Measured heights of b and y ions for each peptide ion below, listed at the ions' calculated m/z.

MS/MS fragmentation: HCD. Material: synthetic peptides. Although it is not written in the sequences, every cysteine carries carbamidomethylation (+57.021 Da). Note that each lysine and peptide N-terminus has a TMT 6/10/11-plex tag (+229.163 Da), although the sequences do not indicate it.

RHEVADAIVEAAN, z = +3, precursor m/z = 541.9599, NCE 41
133.061: 9.0 [y1]
204.098: 1.0 [y2]
326.690: 3.0 [b3++]
376.224: 2.0 [b4++]
386.271: 1.0 [b1]
411.743: 3.0 [b5++]
469.256: 80.0 [b6++]
504.775: 100.0 [b7++]
561.317: 87.0 [b8++]
610.851: 29.0 [b9++]
675.372: 22.0 [b10++]
710.891: 1.0 [b11++]
937.505: 6.0 [b6]
1008.542: 10.0 [b7]
1121.626: 4.0 [b8]

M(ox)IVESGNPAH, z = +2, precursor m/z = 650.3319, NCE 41
156.077: 100.0 [y1]
227.114: 10.0 [y2]
324.167: 16.0 [y3]
377.206: 10.0 [b1]
490.290: 10.0 [b2]
582.263: 1.0 [y6]
589.358: 8.0 [b3]
718.401: 7.0 [b4]
805.433: 3.0 [b5]
862.454: 5.0 [b6]
976.497: 9.0 [b7]

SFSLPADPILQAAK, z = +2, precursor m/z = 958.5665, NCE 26
317.202: 6.0 [b1]
376.276: 14.0 [y1]
447.313: 10.0 [y2]
464.271: 9.0 [b2]
518.350: 12.0 [y3]
551.303: 19.0 [b3]
626.877: 4.0 [y10++]
664.387: 77.0 [b4]
683.419: 2.0 [y11++]
759.493: 8.0 [y5]
761.440: 2.0 [b5]
832.477: 7.0 [b6]
872.577: 1.0 [y6]
947.504: 96.0 [b7]
969.629: 100.0 [y7]
1084.656: 7.0 [y8]
1155.693: 3.0 [y9]
1157.640: 5.0 [b9]
1252.746: 70.0 [y10]
1270.724: 5.0 [b10]
1365.830: 5.0 [y11]
1398.783: 5.0 [b11]
1452.862: 7.0 [y12]
1469.820: 4.0 [b12]
1540.857: 5.0 [b13]
1599.931: 3.0 [y13]

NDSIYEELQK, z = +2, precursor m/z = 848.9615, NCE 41
344.213: 29.0 [b1]
376.276: 45.0 [y1]
459.240: 100.0 [b2]
504.334: 27.0 [y2]
546.272: 82.0 [b3]
617.418: 19.0 [y3]
659.356: 45.0 [b4]
746.461: 11.0 [y4]
822.419: 26.0 [b5]
875.504: 7.0 [y5]
951.462: 33.0 [b6]
1038.567: 11.0 [y6]
1080.505: 31.0 [b7]
1151.651: 3.0 [y7]
1193.589: 5.0 [b8]
1238.683: 4.0 [y8]
1353.710: 2.0 [y9]